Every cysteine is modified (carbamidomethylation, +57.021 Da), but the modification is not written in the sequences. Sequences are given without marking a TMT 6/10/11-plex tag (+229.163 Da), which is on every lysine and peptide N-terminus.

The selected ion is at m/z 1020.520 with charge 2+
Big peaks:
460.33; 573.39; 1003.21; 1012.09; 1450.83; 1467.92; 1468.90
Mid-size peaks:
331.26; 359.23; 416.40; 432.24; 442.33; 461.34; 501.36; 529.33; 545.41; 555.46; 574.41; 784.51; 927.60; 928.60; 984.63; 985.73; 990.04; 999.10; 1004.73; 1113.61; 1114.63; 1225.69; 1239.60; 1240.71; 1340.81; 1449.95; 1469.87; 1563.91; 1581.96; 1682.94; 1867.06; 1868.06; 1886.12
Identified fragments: 984.63: y8 | 1113.61: y9 +E | 1467.92: y12 +P[Oxidation]LQ | 359.23: b1 +E | 460.33: b2 +T | 573.39: b3 +I | 927.60: b6 +P[Oxidation]LQ | 1450.83: y12-NH3 | 1563.91: y13-NH3 | 442.33: b2-H2O | 555.46: b3-H2O | 1340.81: b10-NH3 | 331.26: a1 | 432.24: a2 | 545.41: a3 | 461.34: b2 M+1 | 574.41: b3 M+1 | 1114.63: y9 M+1
Interpretation: ETIP[Oxidation]LQESTLYTEDR
Assignment confidence: 30%

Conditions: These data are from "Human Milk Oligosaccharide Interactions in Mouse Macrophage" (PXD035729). The biological source of the sample is Mus musculus. Sample conditions: strain: RAW 264.7; material: macrophage cells; extract: streptavidin enrichment of probe-crosslinked proteins. Peptides were produced with trypsin as the protease. Fragmentation = CID. Fragment tolerance: 0.5 m/z.